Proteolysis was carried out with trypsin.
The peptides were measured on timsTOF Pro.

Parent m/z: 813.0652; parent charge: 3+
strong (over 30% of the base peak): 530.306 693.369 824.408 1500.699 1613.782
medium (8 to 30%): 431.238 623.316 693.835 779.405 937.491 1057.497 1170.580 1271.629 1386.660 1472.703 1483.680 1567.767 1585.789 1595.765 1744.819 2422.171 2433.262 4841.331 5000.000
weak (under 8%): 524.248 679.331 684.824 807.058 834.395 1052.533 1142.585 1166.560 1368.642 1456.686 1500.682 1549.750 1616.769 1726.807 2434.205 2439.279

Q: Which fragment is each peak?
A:
| m/z | ion |
|---|---|
| 431.238 | y4 |
| 524.248 | b5 |
| 530.306 | y5 |
| 623.316 | b6 |
| 684.824 | b13-H2O 2+ |
| 693.369 | y6 |
| 693.835 | b13 2+ |
| 779.405 | b8 |
| 807.058 | parent-H2O 3+ |
| 824.408 | y7 |
| 937.491 | y8 |
| 1057.497 | b10 |
| 1142.585 | a11 |
| 1166.560 | y10 |
| 1170.580 | b11 |
| 1271.629 | b12 |
| 1368.642 | b13-H2O |
| 1386.660 | b13 |
| 1472.703 | a14 |
| 1483.680 | b14-NH3 |
| 1500.699 | b14 |
| 1585.789 | a15 |
| 1595.765 | b15-H2O |
| 1613.782 | b15 |
| 1726.807 | b16-H2O |
| 1744.819 | b16 |

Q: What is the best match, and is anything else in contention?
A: TGDLHVGVYDLTDNIMYVANAR, 0.99

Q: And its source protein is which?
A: Acid ceramidase-like protein (EDS130_LOCUS6465, A0A814JM07, Adineta ricciae), residues 397 to 418 (shared; other genes: 8).

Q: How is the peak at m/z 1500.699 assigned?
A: m/z 1500.699 is identified as b14, representing the first 14 residues (TGDLHVGVYDLTDN), charge 1+.

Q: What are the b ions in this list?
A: b5, b6, b8, b10, b11, b12, b13, b14, b15 and b16.